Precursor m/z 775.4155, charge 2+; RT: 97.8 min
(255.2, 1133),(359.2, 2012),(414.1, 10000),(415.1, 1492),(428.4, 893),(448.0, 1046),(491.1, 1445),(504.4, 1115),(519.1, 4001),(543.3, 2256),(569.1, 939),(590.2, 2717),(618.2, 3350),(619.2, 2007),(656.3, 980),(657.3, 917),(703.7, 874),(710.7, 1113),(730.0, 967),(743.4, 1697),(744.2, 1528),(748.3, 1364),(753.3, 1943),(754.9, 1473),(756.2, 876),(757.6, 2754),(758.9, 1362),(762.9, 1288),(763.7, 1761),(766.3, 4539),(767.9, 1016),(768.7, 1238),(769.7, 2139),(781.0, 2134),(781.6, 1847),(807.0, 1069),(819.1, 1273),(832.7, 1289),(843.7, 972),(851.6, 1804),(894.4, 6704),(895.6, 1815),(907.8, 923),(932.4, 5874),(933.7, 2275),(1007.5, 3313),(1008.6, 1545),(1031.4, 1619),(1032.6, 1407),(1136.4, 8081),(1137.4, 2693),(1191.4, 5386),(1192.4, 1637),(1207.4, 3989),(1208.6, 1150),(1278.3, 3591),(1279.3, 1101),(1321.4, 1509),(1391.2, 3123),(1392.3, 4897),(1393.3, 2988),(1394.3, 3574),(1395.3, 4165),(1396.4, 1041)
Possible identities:
1. (+229.16)-EC(+57.02)VYIIEAAPR: almost certain, 99%
Mods: a TMT 6/10/11-plex tag on the N-terminus and carbamidomethylation on C2
Formula: C66[13C]4H113N16[15N]O20S
Monoisotopic mass: 1548.8173 Da
Mass error: -0.6 ppm
Backbone bonds with an ion: 8 of 10
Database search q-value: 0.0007
Protein: Neuropilin and tolloid-like protein 1 (Neto1, Q8R4I7)
Position in protein: 67-77
Observed mass: 1548.816 Da
Order taken from the database: Y4-I5, P10-R11
Labelled peaks: [(359.2, "b1"), (414.1, "y4"), (415.1, "y4 13C"), (491.1, "a2"), (519.1, "b2"), (543.3, "y5"), (590.2, "a3"), (618.2, "b3"), (656.3, "y6"), (753.3, "a4"), (766.3, "precursor-H2O^2"), (894.4, "b5"), (895.6, "b5 13C"), (932.4, "y8"), (1007.5, "b6"), (1008.6, "b6 13C"), (1031.4, "y9"), (1136.4, "b7"), (1137.4, "b7 13C"), (1191.4, "y10"), (1192.4, "y10 13C"), (1207.4, "b8"), (1208.6, "b8 13C"), (1278.3, "b9"), (1279.3, "b9 13C")]

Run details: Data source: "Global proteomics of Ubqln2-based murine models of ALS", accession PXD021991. Species listed for the study: Homo sapiens and Mus musculus. Recorded for this sample: material: hippocampus; tmt channels: Ubqln2 knockout and wild type littermates mixed; method: TMT10-plex SPS-MS3, Orbitrap Fusion; fraction: 12. The enzyme used for digestion was trypsin. The peptide ions were fragmented by CID. Fragment m/z values are accurate only to about 0.5.